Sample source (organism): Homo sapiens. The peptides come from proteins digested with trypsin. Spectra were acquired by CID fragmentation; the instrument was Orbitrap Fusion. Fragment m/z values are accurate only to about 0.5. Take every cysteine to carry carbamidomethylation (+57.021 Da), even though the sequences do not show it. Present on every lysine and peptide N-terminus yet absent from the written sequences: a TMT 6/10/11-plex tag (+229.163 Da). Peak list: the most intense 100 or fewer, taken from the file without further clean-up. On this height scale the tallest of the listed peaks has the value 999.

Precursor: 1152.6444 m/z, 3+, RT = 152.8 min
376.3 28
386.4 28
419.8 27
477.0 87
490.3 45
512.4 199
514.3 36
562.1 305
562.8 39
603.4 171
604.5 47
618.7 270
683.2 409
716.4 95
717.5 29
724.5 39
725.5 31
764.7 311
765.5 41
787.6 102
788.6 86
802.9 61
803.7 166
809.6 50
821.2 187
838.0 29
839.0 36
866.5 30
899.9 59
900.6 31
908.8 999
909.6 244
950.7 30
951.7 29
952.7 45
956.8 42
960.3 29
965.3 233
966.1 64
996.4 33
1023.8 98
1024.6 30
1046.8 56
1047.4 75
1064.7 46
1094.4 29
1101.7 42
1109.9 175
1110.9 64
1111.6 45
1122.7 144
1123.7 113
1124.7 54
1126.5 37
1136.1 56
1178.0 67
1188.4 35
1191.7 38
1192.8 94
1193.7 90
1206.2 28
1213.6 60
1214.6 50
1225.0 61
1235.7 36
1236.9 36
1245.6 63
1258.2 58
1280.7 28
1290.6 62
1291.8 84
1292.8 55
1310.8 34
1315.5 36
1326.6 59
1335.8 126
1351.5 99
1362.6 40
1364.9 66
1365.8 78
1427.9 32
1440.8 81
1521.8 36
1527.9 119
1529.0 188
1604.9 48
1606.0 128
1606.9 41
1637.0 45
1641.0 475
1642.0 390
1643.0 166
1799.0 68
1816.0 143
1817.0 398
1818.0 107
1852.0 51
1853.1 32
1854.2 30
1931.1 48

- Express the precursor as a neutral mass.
  Result 3454.911 Da; calc: (m/z − 1.00728) × 3.

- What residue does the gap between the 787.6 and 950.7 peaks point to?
  It works out to 163.1, which fits tyrosine (Y) (residue mass 163.1).

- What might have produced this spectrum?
  GVQPLLDAVLEYLPNPSEVQNYAILNK (high, 99%)

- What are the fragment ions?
  376.3 y1
490.3 y2
603.4 y3
716.4 y4
787.6 y5
950.7 y6
1064.7 y7
1192.8 y8
1291.8 y9
1604.9 y12
1816.0 y14
908.8 y14++
965.3 y15++
386.4 b2
514.3 b3
724.5 b5
952.7 b7
477.0 b7++
1023.8 b8
512.4 b8++
1122.7 b9
562.1 b9++
1235.7 b10
618.7 b10++
1364.9 b11
683.2 b11++
1527.9 b12
764.7 b12++
1641.0 b13
821.2 b13++
1852.0 b15
1799.0 y14-NH3
1931.1 b16-H2O
809.6 a6
604.5 y3 iso1
717.5 y4 iso1
1024.6 b8 iso1
1123.7 b9 iso1
1292.8 y9 iso1
1642.0 b13 iso1
1853.1 b15 iso1

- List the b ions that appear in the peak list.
  b2, b3, b5, b7, b8, b9, b10, b11, b12, b13 and b15.

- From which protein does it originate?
  Elongation factor G, mitochondrial (GFM1, Q96RP9), residues 305 to 331.